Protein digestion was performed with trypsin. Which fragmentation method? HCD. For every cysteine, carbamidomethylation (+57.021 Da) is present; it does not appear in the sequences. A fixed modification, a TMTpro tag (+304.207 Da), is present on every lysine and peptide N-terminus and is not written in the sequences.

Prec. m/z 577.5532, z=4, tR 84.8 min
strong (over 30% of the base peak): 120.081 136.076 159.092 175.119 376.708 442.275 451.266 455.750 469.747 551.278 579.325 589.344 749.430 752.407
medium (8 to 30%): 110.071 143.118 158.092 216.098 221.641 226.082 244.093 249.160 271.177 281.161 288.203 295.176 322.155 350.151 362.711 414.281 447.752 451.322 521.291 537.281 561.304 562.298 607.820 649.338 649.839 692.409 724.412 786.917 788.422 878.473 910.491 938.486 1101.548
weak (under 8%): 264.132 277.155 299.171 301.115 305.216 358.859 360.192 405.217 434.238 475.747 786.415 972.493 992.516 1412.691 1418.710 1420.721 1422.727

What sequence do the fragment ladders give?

With m/z 577.5532 and charge 4+, the precursor has a neutral mass of 2306.184 Da.

y ladder, read from the C-terminal end, beginning with water plus a proton (19.018):
y1 175.119: +156.101 = R
y2 288.203: +113.084 = L/I
y3 451.266: +163.063 = Y
y4 579.325: +128.059 = Q
y5 692.409: +113.084 = L/I
y6 749.430: +57.021 = G
y7 878.473: +129.043 = E
y8 992.516: +114.043 = N
Spacing between the final y ion and MH+: 1314.67 = unidentified residues

b ladder, starting at 1.007 for a proton, read from the N-terminus:
b1 442.275: +441.268 = H with the terminal +304.21
b2 589.344: +147.069 = F
b3 752.407: +163.063 = Y
b4 938.486: +186.079 = W
b5 1101.548: +163.062 = Y

Across the two ladders, b 1101.548 to the complement of y 992.516: 214.13 = a gap, perhaps L/I + T

So far the sequence reads HFYWY(214.13 Da)NEGLQYLR, with masses in place of the unread parts. I and L are not distinguished.

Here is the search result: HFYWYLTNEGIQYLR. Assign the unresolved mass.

214.13: LT, 214.132 by calculation
The peptide's calculated mass is 2306.181 Da.

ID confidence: confident
Explained peaks: 175.119 [y1]; 288.203 [y2]; 451.266 [y3]; 579.325 [y4]; 692.409 [y5]; 749.430 [y6]; 878.473 [y7]; 992.516 [y8]; 442.275 [b1]; 221.641 [b1(2+)]; 589.344 [b2]; 295.176 [b2(2+)]; 752.407 [b3]; 376.708 [b3(2+)]; 938.486 [b4]; 469.747 [b4(2+)]; 1101.548 [b5]; 551.278 [b5(2+)]; 607.820 [b6(2+)]; 158.092 [y1-17]; 271.177 [y2-17]; 434.238 [y3-17]; 562.298 [y4-17]; 649.338 [b7-18(2+)]; 1412.691 [b8-17]; 414.281 [a1]; 724.412 [a3]; 910.491 [a4]; 216.098 [int(TN)]; 226.082 [int(NE-18)]; 244.093 [int(NE)]; 249.160 [int(YL-28)]; 277.155 [int(YL)]; 299.171 [int(GIQ)]; 301.115 [int(NEG)]; 322.155 [int(YW-28)]; 350.151 [int(YW)]; 405.217 [int(IQY)]; 110.071 [imm. H]; 120.081 [imm. F]; 136.076 [imm. Y]; 159.092 [imm. W]; 305.216 [whole tag]; 649.839 [b7-18(2+) isotope]